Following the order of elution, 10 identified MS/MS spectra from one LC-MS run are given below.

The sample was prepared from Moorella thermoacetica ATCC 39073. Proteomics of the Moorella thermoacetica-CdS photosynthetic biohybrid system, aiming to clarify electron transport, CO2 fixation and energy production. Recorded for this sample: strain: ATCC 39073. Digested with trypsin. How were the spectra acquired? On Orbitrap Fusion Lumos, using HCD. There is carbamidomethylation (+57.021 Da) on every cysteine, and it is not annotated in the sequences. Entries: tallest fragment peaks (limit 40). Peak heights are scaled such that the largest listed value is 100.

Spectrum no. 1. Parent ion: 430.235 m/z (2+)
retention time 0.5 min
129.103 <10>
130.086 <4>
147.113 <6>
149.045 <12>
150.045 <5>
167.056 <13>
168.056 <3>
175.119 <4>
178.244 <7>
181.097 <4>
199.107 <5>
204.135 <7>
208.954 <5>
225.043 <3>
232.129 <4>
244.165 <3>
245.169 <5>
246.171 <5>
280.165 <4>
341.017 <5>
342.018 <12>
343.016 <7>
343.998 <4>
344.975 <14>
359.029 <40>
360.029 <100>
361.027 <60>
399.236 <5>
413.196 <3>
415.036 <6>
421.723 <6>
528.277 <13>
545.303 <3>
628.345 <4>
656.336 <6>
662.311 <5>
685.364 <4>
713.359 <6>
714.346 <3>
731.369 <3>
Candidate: RELEQGK
Confidence in the match: good
Also possible: none found
What each peak is:
129.103 <10> = y1-H2O
130.086 <4> = y1-NH3
147.113 <6> = y1
149.045 <12> = unknown
150.045 <5> = unknown
167.056 <13> = unknown
168.056 <3> = unknown
175.119 <4> = unknown
178.244 <7> = unknown
181.097 <4> = unknown
199.107 <5> = unknown
204.135 <7> = y2
208.954 <5> = unknown
225.043 <3> = unknown
232.129 <4> = unknown
244.165 <3> = unknown
245.169 <5> = unknown
246.171 <5> = unknown
280.165 <4> = unknown
341.017 <5> = unknown
342.018 <12> = unknown
343.016 <7> = unknown
343.998 <4> = unknown
344.975 <14> = unknown
359.029 <40> = unknown
360.029 <100> = unknown
361.027 <60> = unknown
399.236 <5> = b3
413.196 <3> = unknown
415.036 <6> = unknown
421.723 <6> = precursor-NH3 2+
528.277 <13> = b4
545.303 <3> = unknown
628.345 <4> = a5
656.336 <6> = b5
662.311 <5> = unknown
685.364 <4> = a6
713.359 <6> = b6
714.346 <3> = unknown
731.369 <3> = unknown

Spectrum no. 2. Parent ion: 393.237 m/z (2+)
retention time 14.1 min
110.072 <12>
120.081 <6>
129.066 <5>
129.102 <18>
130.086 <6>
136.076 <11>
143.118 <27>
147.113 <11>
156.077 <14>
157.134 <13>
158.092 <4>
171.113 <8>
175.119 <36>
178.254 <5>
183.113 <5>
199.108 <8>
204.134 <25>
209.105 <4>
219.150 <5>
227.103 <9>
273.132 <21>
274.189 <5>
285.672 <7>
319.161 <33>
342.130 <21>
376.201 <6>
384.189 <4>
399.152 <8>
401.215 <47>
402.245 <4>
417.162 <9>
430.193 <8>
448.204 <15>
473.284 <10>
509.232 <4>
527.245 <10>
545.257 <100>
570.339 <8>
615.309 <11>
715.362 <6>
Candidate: QIAANLR
Confidence in the match: good
Also possible: none found
What each peak is:
110.072 <12> = unknown
120.081 <6> = unknown
129.066 <5> = unknown
129.102 <18> = unknown
130.086 <6> = unknown
136.076 <11> = unknown
143.118 <27> = unknown
147.113 <11> = unknown
156.077 <14> = unknown
157.134 <13> = unknown
158.092 <4> = y1-NH3
171.113 <8> = unknown
175.119 <36> = y1
178.254 <5> = unknown
183.113 <5> = unknown
199.108 <8> = unknown
204.134 <25> = unknown
209.105 <4> = unknown
219.150 <5> = unknown
227.103 <9> = unknown
273.132 <21> = unknown
274.189 <5> = unknown
285.672 <7> = unknown
319.161 <33> = unknown
342.130 <21> = unknown
376.201 <6> = unknown
384.189 <4> = unknown
399.152 <8> = unknown
401.215 <47> = unknown
402.245 <4> = y3
417.162 <9> = unknown
430.193 <8> = unknown
448.204 <15> = unknown
473.284 <10> = y4
509.232 <4> = unknown
527.245 <10> = unknown
545.257 <100> = unknown
570.339 <8> = unknown
615.309 <11> = unknown
715.362 <6> = unknown
Likely also present: AGLPEDGK (2+, m/z 393.70): b2 129.066, y1 147.113, y2 204.134, y3 319.161, y4 448.204, y5 545.257, y7 715.362

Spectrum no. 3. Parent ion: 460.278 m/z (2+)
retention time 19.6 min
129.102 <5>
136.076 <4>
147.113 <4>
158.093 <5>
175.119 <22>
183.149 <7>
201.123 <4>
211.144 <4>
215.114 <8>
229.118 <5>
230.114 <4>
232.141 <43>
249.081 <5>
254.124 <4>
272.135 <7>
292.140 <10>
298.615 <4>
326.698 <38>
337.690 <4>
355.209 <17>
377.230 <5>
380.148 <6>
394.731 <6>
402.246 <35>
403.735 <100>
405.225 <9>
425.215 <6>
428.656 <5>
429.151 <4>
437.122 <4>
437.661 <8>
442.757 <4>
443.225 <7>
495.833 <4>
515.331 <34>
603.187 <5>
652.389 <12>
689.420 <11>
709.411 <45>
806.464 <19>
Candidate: LPGHLGAVR
Confidence in the match: firm
Also possible: none found
What each peak is:
129.102 <5> = unknown
136.076 <4> = unknown
147.113 <4> = unknown
158.093 <5> = y1-NH3
175.119 <22> = y1
183.149 <7> = a2
201.123 <4> = unknown
211.144 <4> = b2
215.114 <8> = unknown
229.118 <5> = unknown
230.114 <4> = unknown
232.141 <43> = unknown
249.081 <5> = unknown
254.124 <4> = unknown
272.135 <7> = unknown
292.140 <10> = int(PGH)
298.615 <4> = unknown
326.698 <38> = y6 2+
337.690 <4> = unknown
355.209 <17> = y7 2+
377.230 <5> = a4
380.148 <6> = unknown
394.731 <6> = unknown
402.246 <35> = y4
403.735 <100> = y8 2+
405.225 <9> = b4
425.215 <6> = unknown
428.656 <5> = unknown
429.151 <4> = unknown
437.122 <4> = unknown
437.661 <8> = unknown
442.757 <4> = unknown
443.225 <7> = unknown
495.833 <4> = unknown
515.331 <34> = y5
603.187 <5> = unknown
652.389 <12> = y6
689.420 <11> = unknown
709.411 <45> = y7
806.464 <19> = y8

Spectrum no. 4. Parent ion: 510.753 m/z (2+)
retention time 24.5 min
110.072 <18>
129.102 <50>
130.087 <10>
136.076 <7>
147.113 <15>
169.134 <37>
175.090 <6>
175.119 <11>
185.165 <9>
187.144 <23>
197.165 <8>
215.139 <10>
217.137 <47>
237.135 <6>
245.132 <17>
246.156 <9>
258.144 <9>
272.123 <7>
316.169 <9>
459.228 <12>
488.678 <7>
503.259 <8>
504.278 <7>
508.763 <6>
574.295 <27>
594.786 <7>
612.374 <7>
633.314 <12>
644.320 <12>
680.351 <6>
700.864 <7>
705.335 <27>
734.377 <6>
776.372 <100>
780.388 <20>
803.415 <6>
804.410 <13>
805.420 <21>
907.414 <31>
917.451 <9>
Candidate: IMAMAQEAR
Confidence in the match: firm
Also possible: none found
What each peak is:
110.072 <18> = unknown
129.102 <50> = unknown
130.087 <10> = unknown
136.076 <7> = unknown
147.113 <15> = unknown
169.134 <37> = unknown
175.090 <6> = unknown
175.119 <11> = y1
185.165 <9> = unknown
187.144 <23> = unknown
197.165 <8> = unknown
215.139 <10> = unknown
217.137 <47> = a2
237.135 <6> = unknown
245.132 <17> = b2
246.156 <9> = y2
258.144 <9> = unknown
272.123 <7> = unknown
316.169 <9> = b3
459.228 <12> = unknown
488.678 <7> = unknown
503.259 <8> = y4
504.278 <7> = unknown
508.763 <6> = unknown
574.295 <27> = y5
594.786 <7> = unknown
612.374 <7> = unknown
633.314 <12> = unknown
644.320 <12> = unknown
680.351 <6> = unknown
700.864 <7> = unknown
705.335 <27> = y6
734.377 <6> = unknown
776.372 <100> = y7
780.388 <20> = unknown
803.415 <6> = unknown
804.410 <13> = unknown
805.420 <21> = unknown
907.414 <31> = y8
917.451 <9> = unknown
Likely also present: KLVGDVHFESAAQK (3+, m/z 510.28): y1 147.113, y5 504.278, b6 612.374, y7 780.388, y8 917.451

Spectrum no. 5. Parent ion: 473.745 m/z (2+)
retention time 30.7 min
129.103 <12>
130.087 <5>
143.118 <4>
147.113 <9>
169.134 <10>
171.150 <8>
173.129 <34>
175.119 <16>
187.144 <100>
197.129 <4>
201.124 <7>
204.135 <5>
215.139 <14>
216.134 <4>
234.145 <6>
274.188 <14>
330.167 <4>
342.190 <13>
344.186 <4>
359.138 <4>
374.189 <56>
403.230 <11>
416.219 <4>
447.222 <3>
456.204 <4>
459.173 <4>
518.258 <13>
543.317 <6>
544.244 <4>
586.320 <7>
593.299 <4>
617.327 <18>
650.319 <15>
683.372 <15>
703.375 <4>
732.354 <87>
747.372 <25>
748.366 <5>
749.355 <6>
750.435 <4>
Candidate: TIDVDEVR
Confidence in the match: firm
Also possible: none found
What each peak is:
129.103 <12> = unknown
130.087 <5> = unknown
143.118 <4> = unknown
147.113 <9> = unknown
169.134 <10> = unknown
171.150 <8> = unknown
173.129 <34> = unknown
175.119 <16> = y1
187.144 <100> = a2
197.129 <4> = b2-H2O
201.124 <7> = unknown
204.135 <5> = unknown
215.139 <14> = b2
216.134 <4> = unknown
234.145 <6> = unknown
274.188 <14> = y2
330.167 <4> = b3
342.190 <13> = unknown
344.186 <4> = unknown
359.138 <4> = unknown
374.189 <56> = unknown
403.230 <11> = y3
416.219 <4> = unknown
447.222 <3> = unknown
456.204 <4> = unknown
459.173 <4> = int(DVDE)
518.258 <13> = y4
543.317 <6> = unknown
544.244 <4> = unknown
586.320 <7> = unknown
593.299 <4> = unknown
617.327 <18> = y5
650.319 <15> = unknown
683.372 <15> = unknown
703.375 <4> = unknown
732.354 <87> = y6
747.372 <25> = unknown
748.366 <5> = unknown
749.355 <6> = unknown
750.435 <4> = unknown

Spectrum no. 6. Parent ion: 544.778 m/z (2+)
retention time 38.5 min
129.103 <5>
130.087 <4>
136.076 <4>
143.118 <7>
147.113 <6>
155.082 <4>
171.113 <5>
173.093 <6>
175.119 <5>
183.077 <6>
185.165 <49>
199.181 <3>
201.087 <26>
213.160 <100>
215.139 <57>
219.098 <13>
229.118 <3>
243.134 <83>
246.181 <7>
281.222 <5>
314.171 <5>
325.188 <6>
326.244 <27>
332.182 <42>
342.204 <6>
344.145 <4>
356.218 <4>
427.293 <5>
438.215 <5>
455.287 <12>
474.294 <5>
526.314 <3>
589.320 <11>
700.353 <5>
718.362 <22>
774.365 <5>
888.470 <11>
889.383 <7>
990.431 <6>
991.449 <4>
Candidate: EAGLEDVEVK
Confidence in the match: firm
Also possible: none found
What each peak is:
129.103 <5> = y1-H2O
130.087 <4> = y1-NH3
136.076 <4> = unknown
143.118 <7> = unknown
147.113 <6> = y1
155.082 <4> = unknown
171.113 <5> = unknown
173.093 <6> = a2
175.119 <5> = unknown
183.077 <6> = b2-H2O
185.165 <49> = unknown
199.181 <3> = unknown
201.087 <26> = b2
213.160 <100> = unknown
215.139 <57> = unknown
219.098 <13> = unknown
229.118 <3> = unknown
243.134 <83> = unknown
246.181 <7> = y2
281.222 <5> = unknown
314.171 <5> = unknown
325.188 <6> = unknown
326.244 <27> = unknown
332.182 <42> = unknown
342.204 <6> = unknown
344.145 <4> = unknown
356.218 <4> = unknown
427.293 <5> = unknown
438.215 <5> = unknown
455.287 <12> = unknown
474.294 <5> = y4
526.314 <3> = unknown
589.320 <11> = y5
700.353 <5> = y6-H2O
718.362 <22> = y6
774.365 <5> = unknown
888.470 <11> = y8
889.383 <7> = unknown
990.431 <6> = unknown
991.449 <4> = unknown

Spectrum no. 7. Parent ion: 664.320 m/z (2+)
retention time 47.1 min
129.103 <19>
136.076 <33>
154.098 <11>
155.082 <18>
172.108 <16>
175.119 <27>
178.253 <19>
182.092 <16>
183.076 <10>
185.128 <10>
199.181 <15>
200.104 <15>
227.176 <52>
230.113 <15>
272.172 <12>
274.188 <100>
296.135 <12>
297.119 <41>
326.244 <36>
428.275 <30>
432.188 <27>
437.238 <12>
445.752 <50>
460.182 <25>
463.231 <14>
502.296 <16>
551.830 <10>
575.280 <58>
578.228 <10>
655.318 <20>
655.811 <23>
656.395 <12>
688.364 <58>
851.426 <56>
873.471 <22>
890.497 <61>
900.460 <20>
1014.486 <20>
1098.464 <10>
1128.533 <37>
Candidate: QANYYLGEDVR
Confidence in the match: firm
Also possible: none found
What each peak is:
129.103 <19> = unknown
136.076 <33> = Imm-Y
154.098 <11> = unknown
155.082 <18> = unknown
172.108 <16> = a2
175.119 <27> = y1
178.253 <19> = unknown
182.092 <16> = b2-H2O
183.076 <10> = b2-NH3
185.128 <10> = unknown
199.181 <15> = unknown
200.104 <15> = b2
227.176 <52> = unknown
230.113 <15> = unknown
272.172 <12> = unknown
274.188 <100> = y2
296.135 <12> = b3-H2O
297.119 <41> = b3-NH3
326.244 <36> = unknown
428.275 <30> = unknown
432.188 <27> = unknown
437.238 <12> = unknown
445.752 <50> = unknown
460.182 <25> = b4-NH3
463.231 <14> = unknown
502.296 <16> = unknown
551.830 <10> = unknown
575.280 <58> = y5
578.228 <10> = unknown
655.318 <20> = precursor-H2O 2+
655.811 <23> = precursor-NH3 2+
656.395 <12> = unknown
688.364 <58> = y6
851.426 <56> = y7
873.471 <22> = unknown
890.497 <61> = unknown
900.460 <20> = unknown
1014.486 <20> = y8
1098.464 <10> = unknown
1128.533 <37> = y9

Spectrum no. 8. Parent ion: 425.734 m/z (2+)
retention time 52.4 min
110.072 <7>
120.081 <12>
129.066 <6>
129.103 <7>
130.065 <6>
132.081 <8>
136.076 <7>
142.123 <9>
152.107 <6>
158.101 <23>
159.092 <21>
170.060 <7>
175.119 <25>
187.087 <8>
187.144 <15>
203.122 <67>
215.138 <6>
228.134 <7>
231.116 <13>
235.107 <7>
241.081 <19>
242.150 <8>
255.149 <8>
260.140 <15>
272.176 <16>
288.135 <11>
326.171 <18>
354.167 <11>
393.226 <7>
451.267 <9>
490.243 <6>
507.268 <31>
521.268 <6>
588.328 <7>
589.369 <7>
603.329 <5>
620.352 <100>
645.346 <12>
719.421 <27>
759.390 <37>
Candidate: MVLNFAR
Confidence in the match: firm
Also possible: none found
What each peak is:
110.072 <7> = unknown
120.081 <12> = Imm-F
129.066 <6> = unknown
129.103 <7> = unknown
130.065 <6> = unknown
132.081 <8> = unknown
136.076 <7> = unknown
142.123 <9> = unknown
152.107 <6> = unknown
158.101 <23> = unknown
159.092 <21> = unknown
170.060 <7> = unknown
175.119 <25> = y1
187.087 <8> = unknown
187.144 <15> = unknown
203.122 <67> = a2
215.138 <6> = unknown
228.134 <7> = int(LN)
231.116 <13> = b2
235.107 <7> = unknown
241.081 <19> = unknown
242.150 <8> = unknown
255.149 <8> = unknown
260.140 <15> = unknown
272.176 <16> = unknown
288.135 <11> = unknown
326.171 <18> = unknown
354.167 <11> = unknown
393.226 <7> = y3
451.267 <9> = unknown
490.243 <6> = y4-NH3
507.268 <31> = y4
521.268 <6> = unknown
588.328 <7> = unknown
589.369 <7> = unknown
603.329 <5> = y5-NH3
620.352 <100> = y5
645.346 <12> = unknown
719.421 <27> = y6
759.390 <37> = unknown
Likely also present: LTWINGHYLR (3+, m/z 424.90): b2 215.138, y3 451.267, y4 588.328, y5 645.346, y6 759.390

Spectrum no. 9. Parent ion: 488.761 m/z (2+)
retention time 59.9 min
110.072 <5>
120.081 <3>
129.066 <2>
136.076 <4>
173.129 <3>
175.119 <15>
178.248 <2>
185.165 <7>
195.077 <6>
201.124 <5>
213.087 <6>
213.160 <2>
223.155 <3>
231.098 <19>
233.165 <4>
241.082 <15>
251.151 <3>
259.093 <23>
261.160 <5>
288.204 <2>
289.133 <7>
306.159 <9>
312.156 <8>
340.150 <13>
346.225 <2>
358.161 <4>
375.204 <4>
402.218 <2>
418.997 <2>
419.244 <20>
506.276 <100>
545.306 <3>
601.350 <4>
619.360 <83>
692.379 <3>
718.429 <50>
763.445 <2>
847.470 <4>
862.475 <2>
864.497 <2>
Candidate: EEVLSLMR
Confidence in the match: firm
Also possible: none found
What each peak is:
110.072 <5> = unknown
120.081 <3> = unknown
129.066 <2> = unknown
136.076 <4> = unknown
173.129 <3> = int(LS-CO)
175.119 <15> = y1
178.248 <2> = unknown
185.165 <7> = int(VL-CO)
195.077 <6> = unknown
201.124 <5> = int(LS)
213.087 <6> = unknown
213.160 <2> = int(VL)
223.155 <3> = unknown
231.098 <19> = a2
233.165 <4> = unknown
241.082 <15> = b2-H2O
251.151 <3> = unknown
259.093 <23> = b2
261.160 <5> = unknown
288.204 <2> = unknown
289.133 <7> = y2-NH3
306.159 <9> = y2
312.156 <8> = unknown
340.150 <13> = b3-H2O
346.225 <2> = unknown
358.161 <4> = b3
375.204 <4> = unknown
402.218 <2> = y3-NH3
418.997 <2> = unknown
419.244 <20> = y3
506.276 <100> = y4
545.306 <3> = unknown
601.350 <4> = y5-H2O
619.360 <83> = y5
692.379 <3> = unknown
718.429 <50> = y6
763.445 <2> = unknown
847.470 <4> = y7
862.475 <2> = unknown
864.497 <2> = unknown

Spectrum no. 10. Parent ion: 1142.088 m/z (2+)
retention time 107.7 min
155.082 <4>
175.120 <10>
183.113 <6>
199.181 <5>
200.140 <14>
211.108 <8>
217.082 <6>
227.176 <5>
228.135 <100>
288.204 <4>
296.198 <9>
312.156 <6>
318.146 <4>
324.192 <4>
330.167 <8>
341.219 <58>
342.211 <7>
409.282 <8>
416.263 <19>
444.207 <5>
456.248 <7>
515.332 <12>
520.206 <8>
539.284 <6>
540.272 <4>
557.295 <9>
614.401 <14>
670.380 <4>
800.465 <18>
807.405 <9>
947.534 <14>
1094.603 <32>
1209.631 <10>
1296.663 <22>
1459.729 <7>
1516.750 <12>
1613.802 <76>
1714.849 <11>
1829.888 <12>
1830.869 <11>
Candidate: INLLDTPGYSDFFGEVVGALR
Confidence in the match: firm
Also possible: none found
What each peak is:
155.082 <4> = int(PG)
175.120 <10> = y1
183.113 <6> = unknown
199.181 <5> = int(LL-CO)
200.140 <14> = a2
211.108 <8> = b2-NH3
217.082 <6> = int(DT)
227.176 <5> = int(LL)
228.135 <100> = b2
288.204 <4> = y2
296.198 <9> = unknown
312.156 <6> = int(LDT-H2O)
318.146 <4> = int(PGY)
324.192 <4> = b3-NH3
330.167 <8> = int(LDT)
341.219 <58> = b3
342.211 <7> = y3-NH3
409.282 <8> = unknown
416.263 <19> = y4
444.207 <5> = unknown
456.248 <7> = int(NLLD)
515.332 <12> = y5
520.206 <8> = int(PGYSD)
539.284 <6> = unknown
540.272 <4> = unknown
557.295 <9> = unknown
614.401 <14> = y6
670.380 <4> = b6
800.465 <18> = y8
807.405 <9> = y15 2+
947.534 <14> = y9
1094.603 <32> = y10
1209.631 <10> = y11
1296.663 <22> = y12
1459.729 <7> = y13
1516.750 <12> = y14
1613.802 <76> = y15
1714.849 <11> = y16
1829.888 <12> = y17
1830.869 <11> = unknown